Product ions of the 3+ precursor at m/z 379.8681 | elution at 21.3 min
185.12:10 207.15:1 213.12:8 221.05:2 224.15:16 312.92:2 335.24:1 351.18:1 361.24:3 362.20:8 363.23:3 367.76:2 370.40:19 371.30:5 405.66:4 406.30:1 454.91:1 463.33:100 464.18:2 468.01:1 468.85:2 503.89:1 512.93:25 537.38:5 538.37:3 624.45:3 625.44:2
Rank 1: IVDGAYDKTR - 0.90
Modifications: none; Molecular formula: C49H80N14O17; Calculated monoisotopic mass: 1136.5826 Da; Explained intensity: 63%; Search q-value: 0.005; Measured neutral mass: 1136.582 Da
Fragment assignments:
  463.33 y8^2+
  512.93 y9^2+
  185.12 a2
  213.12 b2
  405.66 y7^2+

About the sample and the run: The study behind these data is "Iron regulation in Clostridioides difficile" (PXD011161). Sample species: Clostridioides difficile 050-P50-2011. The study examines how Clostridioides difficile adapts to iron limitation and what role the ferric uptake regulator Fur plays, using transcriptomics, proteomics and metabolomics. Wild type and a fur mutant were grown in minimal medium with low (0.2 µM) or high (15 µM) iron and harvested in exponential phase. Sample details: material: cells (cytoplasmic proteome); genotype: wild type; treatment: low iron; dose: 0.2 µM iron; time: exponential growth phase; medium: Clostridium difficile minimal medium (CDMM). Proteolytic enzyme: trypsin. Fragmentation by CID; spectra measured on LTQ Orbitrap Elite. Fragment m/z values are accurate only to about 0.5.